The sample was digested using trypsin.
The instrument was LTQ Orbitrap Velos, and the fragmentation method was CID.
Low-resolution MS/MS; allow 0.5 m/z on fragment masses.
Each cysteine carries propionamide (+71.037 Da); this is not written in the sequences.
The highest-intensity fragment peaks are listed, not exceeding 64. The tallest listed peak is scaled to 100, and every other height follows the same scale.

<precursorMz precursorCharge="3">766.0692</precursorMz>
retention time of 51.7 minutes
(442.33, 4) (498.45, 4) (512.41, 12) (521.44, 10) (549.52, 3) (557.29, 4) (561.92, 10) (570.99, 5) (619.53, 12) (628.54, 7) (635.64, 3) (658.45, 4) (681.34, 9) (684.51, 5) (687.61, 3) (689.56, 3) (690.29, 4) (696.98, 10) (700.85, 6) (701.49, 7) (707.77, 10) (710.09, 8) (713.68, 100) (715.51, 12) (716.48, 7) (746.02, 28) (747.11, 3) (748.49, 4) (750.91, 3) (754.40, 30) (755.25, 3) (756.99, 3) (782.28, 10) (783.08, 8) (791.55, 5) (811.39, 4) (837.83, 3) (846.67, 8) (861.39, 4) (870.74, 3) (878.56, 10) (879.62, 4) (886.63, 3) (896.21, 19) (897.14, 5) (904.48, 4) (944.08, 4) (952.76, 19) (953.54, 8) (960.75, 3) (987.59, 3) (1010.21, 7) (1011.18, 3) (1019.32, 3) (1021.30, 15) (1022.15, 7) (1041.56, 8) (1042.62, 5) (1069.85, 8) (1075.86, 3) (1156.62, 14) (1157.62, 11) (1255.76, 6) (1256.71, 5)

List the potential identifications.
ASPHLVEGLHVDYYGTPTVLK (0.99)

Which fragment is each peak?
658.45 (y6), 715.51 (y7 +G), 878.56 (y8 +Y), 1156.62 (y10 +DY), 696.98 (y12²⁺ +HV), 896.21 (y16²⁺), 952.76 (y17²⁺ +L), 1021.30 (y18²⁺ +H), 681.34 (y18³⁺), 1069.85 (y19²⁺ +P), 713.68 (y19³⁺), 904.48 (b9), 570.99 (b11²⁺ +HV), 442.33 (y4-H2O), 512.41 (b10-H2O²⁺), 561.92 (b11-H2O²⁺), 521.44 (b10²⁺ or y9²⁺), 619.53 (b12-H2O²⁺ or y11-H2O²⁺), 782.28 (y14²⁺ or b14-H2O²⁺), 1041.56 (y9 or b10), 879.62 (y8+i), 1157.62 (y10+i)

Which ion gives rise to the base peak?
The signal at m/z 713.68 is annotated y19³⁺: the last 19 residues (PHLVEGLHVDYYGTPTVLK), charge 3+.